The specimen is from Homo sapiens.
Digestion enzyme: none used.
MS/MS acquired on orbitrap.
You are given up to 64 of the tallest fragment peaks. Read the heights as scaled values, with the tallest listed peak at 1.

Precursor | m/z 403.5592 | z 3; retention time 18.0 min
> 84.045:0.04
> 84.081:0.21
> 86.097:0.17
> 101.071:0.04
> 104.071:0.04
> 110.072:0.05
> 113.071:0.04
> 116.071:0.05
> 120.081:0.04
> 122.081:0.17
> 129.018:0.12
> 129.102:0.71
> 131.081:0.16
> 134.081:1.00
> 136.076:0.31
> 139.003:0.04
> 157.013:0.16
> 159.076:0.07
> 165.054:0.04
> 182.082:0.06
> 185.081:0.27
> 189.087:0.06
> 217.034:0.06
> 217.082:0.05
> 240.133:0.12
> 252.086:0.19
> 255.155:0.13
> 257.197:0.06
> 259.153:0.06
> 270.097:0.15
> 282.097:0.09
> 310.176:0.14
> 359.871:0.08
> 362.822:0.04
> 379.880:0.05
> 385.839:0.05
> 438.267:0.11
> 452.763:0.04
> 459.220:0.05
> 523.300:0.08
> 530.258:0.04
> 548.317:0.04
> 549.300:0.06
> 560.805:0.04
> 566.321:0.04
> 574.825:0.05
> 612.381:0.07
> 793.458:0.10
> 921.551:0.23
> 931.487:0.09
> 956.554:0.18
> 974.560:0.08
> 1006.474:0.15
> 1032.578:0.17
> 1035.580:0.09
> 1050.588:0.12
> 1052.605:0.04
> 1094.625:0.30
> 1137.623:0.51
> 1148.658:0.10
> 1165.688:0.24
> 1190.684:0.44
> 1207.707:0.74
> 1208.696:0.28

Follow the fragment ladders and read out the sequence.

Neutral precursor mass: 1207.656 Da, from m/z 403.5592 at charge 3+.

The y series is read from the C-terminus and starts from water plus a proton (19.018):
y1 182.082: +163.064 = Y
y2 310.176: +128.094 = K
y3 438.267: +128.091 = K
y4 566.321: +128.054 = Q
y6 793.458: +227.137 = a gap that could be A + R, or L/I + N, or Q + V
y7 921.551: +128.093 = K
y8 1050.588: +129.037 = E
y9 1137.623: +87.035 = S
The gap from the last y ion to the whole peptide (MH+) is 71.04, which corresponds to A

For the b series, read from the N-terminus and start from a proton (1.007):
b2 159.076: +158.069 = a gap that could be A + S, or G + T
b(n) 530.258: +371.182 = a gap (residues unknown)

The complement of y 793.458 lies 114.05 from b 530.258: N
The complement of y 566.321 lies 113.09 from b 530.258: L/I

The matching sequence is ASEKNIQKKY, which has a calculated mass of 1207.656 Da. Caveat: nothing in these steps tells L from I.

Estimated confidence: 99%
Peak labels:
- y9, 1137.623
- imm(Y), 136.076
- y7, 921.551
- imm(K-17), 84.081
- y8-18, 1032.578
- imm(L/I), 86.097
- a2, 131.081
- y2, 310.176
- y8, 1050.588
- y3, 438.267
- y6, 793.458
- b2, 159.076
- y4-17, 549.300
- y1, 182.082
- y9(3+), 379.880
- SEKN internal, 459.220
- y4, 566.321
- imm(E-18), 84.045
- y4-18, 548.317
- y7-17(2+), 452.763
- b5, 530.258
- imm(Q), 101.071
- y9-17(2+), 560.805